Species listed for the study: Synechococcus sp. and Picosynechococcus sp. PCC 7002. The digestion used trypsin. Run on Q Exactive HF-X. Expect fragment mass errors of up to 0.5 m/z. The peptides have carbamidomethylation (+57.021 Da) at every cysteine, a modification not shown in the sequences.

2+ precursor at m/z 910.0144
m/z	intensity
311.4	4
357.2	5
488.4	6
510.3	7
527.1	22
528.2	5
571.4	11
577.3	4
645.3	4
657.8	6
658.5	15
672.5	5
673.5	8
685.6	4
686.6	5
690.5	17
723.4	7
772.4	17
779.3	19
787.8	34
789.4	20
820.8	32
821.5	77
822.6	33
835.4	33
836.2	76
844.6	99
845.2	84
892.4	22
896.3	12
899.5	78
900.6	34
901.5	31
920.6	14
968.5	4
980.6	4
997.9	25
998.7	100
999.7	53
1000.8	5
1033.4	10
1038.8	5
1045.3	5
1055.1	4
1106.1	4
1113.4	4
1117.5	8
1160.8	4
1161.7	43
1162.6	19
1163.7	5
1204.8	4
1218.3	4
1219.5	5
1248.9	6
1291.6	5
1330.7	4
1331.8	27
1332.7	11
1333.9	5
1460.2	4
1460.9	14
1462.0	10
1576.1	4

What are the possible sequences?
KVTELNTLVYGLENIL
Probability correct: 0.99

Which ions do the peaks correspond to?
y4 488.4 | b5 571.4 | y6 658.5 | b6 685.6 | y7 821.5 | y7 iso1 822.6 | b15++ 844.6 | b8 899.5 | b8 iso1 900.6 | y8 920.6 | b9-H2O 980.6 | b9 998.7 | b9 iso1 999.7 | b10 1161.7 | b10 iso1 1162.6 | y11 1248.9 | b12 1331.8 | b12 iso1 1332.7 | b13 1460.9 | b13 iso1 1462.0